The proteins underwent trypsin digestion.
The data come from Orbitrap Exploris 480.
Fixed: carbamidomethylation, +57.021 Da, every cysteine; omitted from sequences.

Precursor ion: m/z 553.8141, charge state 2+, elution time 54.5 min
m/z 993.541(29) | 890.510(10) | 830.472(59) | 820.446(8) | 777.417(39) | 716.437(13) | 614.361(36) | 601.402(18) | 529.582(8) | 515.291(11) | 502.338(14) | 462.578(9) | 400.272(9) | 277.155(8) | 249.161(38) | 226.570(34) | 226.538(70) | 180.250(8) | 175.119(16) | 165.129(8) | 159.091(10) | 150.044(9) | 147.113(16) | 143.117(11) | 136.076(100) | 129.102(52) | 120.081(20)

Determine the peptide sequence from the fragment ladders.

The neutral mass is 1105.614 Da for the 2+ precursor at m/z 553.8141.

From the C-terminus, the y series, with water plus one proton (19.018) as its origin:
y1 175.119: +156.101 = R
y(n) 502.338: +327.219 = an open gap
y(n) 601.402: +99.064 = V
y(n) 716.437: +115.035 = D
y(n) 830.472: +114.035 = N
y(n) 993.541: +163.069 = Y
Spacing between the final y ion and MH+: 113.08 = L/I

These singly charged ions give only part of the sequence: LYNDV<327.219>R. L = Leu or Ile.

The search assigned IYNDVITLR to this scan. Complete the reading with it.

327.219 = ITL (calculated 327.216)
Calculated mass 1105.613 Da; observed 1105.614 Da.

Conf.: 0.99
Fragment matches: 136.076 imm(Y) | 175.119 y1 | 249.161 a2 | 277.155 b2 | 502.338 y4 | 601.402 y5 | 716.437 y6 | 830.472 y7 | 993.541 y8